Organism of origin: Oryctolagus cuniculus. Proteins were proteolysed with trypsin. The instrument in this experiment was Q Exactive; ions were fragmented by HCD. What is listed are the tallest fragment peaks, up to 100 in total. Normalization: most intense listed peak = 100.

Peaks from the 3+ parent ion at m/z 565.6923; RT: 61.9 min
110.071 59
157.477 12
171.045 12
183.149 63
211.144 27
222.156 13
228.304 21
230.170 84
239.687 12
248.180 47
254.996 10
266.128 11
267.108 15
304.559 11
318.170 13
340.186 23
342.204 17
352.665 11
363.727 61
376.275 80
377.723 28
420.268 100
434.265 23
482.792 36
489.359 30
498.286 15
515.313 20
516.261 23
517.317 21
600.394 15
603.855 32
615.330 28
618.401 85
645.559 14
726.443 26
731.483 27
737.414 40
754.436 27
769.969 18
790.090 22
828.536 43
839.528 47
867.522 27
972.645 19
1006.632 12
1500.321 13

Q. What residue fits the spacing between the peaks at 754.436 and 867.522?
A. The match is leucine or isoleucine (L/I): gap 113.086, residue mass 113.084.

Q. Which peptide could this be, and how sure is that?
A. {"(tmt)-ERPAAIPIEIK(tmt)": "near certain, 99%"}

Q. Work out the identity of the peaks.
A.
618.40 y3
230.17 cleaved tag
376.28 y1
839.53 a6
828.54 y5
737.41 b5-17
482.79 b7^2
603.86 b9^2
489.36 y2
377.72 b5^2
731.48 y4
867.52 b6
754.44 b5
726.44 a5
340.19 internal-PIE
434.27 b6^2
515.31 b2
342.20 b4^2
498.29 b2-17
600.39 y3-18

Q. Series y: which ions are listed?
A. y1, y2, y3, y4 and y5.